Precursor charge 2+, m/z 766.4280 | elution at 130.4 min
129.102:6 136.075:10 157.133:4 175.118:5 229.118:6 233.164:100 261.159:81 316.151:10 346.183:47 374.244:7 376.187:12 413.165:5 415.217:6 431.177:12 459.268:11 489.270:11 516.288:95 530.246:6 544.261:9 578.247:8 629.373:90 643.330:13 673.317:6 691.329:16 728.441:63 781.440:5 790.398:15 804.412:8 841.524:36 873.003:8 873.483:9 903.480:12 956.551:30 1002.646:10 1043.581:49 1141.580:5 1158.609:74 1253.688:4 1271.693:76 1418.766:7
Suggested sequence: IFLDSDLVIGIGNR
Confidence: high
Modifications: none | Monoisotopic mass: 1530.8406 Da | Precursor error: +0.6 ppm | Matched intensity: 89% | Bonds covered: 12 of 13 | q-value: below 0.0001 | Taxon: Enterocloster citroniae | Neutral mass: 1530.841 Da | Order not shown by the fragments: G12-N13
Assignments: y1 (175.118), int LD (229.118), a2 (233.164), b2 (261.159), int LDS (316.151), y3 (346.183), b3 (374.244), int FLD (376.187), int SDLV (415.217), int LDSD (431.177), y4 (459.268), b4 (489.270), y5 (516.288), y6 (629.373), b6-H2O (673.317), b6 (691.329), y7 (728.441), b7 (804.412), y8 (841.524), b8 (903.480), y9 (956.551), y10 (1043.581), y11-NH3 (1141.580), y11 (1158.609), y12-H2O (1253.688), y12 (1271.693), y13 (1418.766)

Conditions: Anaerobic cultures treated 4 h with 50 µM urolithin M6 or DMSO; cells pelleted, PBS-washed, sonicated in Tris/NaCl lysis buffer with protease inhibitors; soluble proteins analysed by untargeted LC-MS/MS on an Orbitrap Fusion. Conditions of this sample: material: cell lysate; treatment: vehicle (DMSO); time: 4 h. The digestion used trypsin. Spectra from Orbitrap Fusion.